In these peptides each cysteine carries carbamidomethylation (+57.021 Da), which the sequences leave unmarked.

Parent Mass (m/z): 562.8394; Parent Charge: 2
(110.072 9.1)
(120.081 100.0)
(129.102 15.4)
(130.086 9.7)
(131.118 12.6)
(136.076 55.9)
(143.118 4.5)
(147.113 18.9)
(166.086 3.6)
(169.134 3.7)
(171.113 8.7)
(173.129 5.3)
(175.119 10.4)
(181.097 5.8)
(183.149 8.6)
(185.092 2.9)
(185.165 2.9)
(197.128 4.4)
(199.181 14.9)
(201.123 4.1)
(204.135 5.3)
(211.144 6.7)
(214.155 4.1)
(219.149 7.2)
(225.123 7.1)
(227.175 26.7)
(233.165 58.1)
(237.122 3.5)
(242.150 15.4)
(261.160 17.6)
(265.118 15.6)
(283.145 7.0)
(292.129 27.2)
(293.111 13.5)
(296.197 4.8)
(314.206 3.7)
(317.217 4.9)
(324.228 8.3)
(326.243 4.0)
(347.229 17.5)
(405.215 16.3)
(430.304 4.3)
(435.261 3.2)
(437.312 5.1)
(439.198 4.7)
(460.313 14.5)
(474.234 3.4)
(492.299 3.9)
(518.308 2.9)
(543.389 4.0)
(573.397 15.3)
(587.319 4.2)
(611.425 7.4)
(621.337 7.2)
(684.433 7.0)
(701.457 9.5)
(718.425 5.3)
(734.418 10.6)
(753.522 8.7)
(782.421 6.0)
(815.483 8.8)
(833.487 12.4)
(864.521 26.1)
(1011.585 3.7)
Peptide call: LFYQILSIK - 0.99
Modifications: none
Formula: C56H89N11O13
Monoisotopic mass: 1123.6641 Da
Precursor error: +0.1 ppm
Intensity explained: 66%
Bonds covered: 7 of 8
Measured neutral mass: 1123.664 Da
Order taken from the database: S7-I8
Peak identities:
Imm-F	120.08
y1-H2O	129.10
y1-NH3	130.09
Imm-Y	136.08
y1	147.11
int LS-CO	173.13
int IL-CO	199.18
int LS	201.12
int QI-CO	214.16
int IL	227.18
a2	233.17
int QI	242.15
b2	261.16
int YQ	292.13
int ILS-H2O	296.20
int ILS	314.21
y3	347.23
int YQI	405.22
int FYQ	439.20
y4	460.31
y5	573.40
y6-NH3	684.43
y6	701.46
y7	864.52
y8	1011.59

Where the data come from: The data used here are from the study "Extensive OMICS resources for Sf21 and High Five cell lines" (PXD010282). Species in the dataset: Spodoptera frugiperda and Trichoplusia ni. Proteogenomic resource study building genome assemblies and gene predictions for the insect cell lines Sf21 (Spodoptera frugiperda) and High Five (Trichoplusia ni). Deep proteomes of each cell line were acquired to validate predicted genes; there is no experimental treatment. Recorded for this sample: strain: Sf21; material: cells; extract: tryptic peptides, high pH reversed-phase prefractionated; method: MaxQuant Andromeda peak list, HCD FTMS. For digestion, trypsin was used. Where isotope peaks gave a fragment's charge, it was converted to its singly charged m/z.